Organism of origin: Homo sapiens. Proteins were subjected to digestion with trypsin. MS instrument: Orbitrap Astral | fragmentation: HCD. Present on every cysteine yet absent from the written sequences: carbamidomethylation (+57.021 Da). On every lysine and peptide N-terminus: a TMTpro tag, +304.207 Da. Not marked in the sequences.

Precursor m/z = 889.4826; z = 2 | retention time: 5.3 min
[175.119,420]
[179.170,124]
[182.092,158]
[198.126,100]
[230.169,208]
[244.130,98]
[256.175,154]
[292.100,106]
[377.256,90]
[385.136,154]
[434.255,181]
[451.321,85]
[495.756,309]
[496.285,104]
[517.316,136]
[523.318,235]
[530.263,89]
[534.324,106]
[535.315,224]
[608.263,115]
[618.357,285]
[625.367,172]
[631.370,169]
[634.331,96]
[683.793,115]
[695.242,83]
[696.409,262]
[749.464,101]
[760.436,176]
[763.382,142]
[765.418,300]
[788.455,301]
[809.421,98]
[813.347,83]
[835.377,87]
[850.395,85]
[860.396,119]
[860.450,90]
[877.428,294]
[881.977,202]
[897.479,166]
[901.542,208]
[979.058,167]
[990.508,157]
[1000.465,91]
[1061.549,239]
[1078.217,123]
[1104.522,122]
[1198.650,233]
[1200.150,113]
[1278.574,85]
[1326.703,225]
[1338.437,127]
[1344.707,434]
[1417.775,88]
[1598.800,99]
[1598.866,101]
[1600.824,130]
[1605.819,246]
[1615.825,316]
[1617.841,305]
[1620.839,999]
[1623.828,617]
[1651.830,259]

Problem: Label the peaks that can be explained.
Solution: y1 at 175.119; SGV internal at 244.130; y2-H2O at 256.175; b1 at 434.255; y5 at 517.316; a2 at 535.315; y6 at 618.357; b3 at 634.331; b4 at 763.382; y8 at 788.455; b5-NH3 at 860.396; b5 at 877.428; y9 at 901.542; b6 at 990.508; b7 at 1061.549; y12-NH3 at 1198.650; y13-H2O at 1326.703; y13 at 1344.707

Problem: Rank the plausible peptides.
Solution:
#1 EEAENIAVTSGVVR - very high, 99%

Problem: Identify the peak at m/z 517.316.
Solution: The ion at m/z 517.316 is y5, corresponding to the last 5 residues (SGVVR), charge 1+.

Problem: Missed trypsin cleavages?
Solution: None present.

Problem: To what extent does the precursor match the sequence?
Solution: We calculate m/z 889.4844, so the error is -2.0 ppm.

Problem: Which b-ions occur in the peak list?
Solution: b1, b3, b4, b5, b6 and b7.